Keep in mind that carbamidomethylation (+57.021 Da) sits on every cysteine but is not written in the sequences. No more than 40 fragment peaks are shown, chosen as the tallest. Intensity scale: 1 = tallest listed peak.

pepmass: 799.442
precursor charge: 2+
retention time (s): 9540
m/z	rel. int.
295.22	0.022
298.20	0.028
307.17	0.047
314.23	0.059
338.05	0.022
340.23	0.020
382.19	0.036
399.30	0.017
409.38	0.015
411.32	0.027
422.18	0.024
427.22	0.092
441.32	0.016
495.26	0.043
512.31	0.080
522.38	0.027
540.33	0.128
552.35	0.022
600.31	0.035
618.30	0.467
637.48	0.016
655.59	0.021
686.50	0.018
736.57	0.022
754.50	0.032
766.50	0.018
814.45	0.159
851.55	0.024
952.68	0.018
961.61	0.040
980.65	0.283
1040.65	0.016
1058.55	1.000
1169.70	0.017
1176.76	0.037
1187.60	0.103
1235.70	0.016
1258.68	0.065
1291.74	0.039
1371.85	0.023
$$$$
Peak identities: y9 at 1058.55 | y5 at 618.30 | b9 at 980.65 | y7 at 814.45 | b5 at 540.33 | y10 at 1187.60 | a5 at 512.31 | y11 at 1258.68 | y2 at 307.17 | y8 at 961.61 | b12 at 1291.74 | b11 at 1176.76 | y5-H2O at 600.31 | b5-H2O at 522.38 | b4 at 411.32 | y3 at 422.18 | y12 at 1371.85 | b3 at 340.23 | b7-H2O at 766.50 | b6 at 637.48
Peptide call: LLLAEPFPVPVDCK - firm, 99%
Molecular formula: C75H120N16O20S; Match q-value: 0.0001; Neutral mass: 1596.869 Da

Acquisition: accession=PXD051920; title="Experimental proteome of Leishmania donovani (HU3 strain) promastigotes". The sample was prepared from Leishmania donovani. The proteins had been digested by trypsin. The experiment used LTQ Orbitrap Velos as its mass spectrometer. Fragment m/z values are accurate only to about 0.5.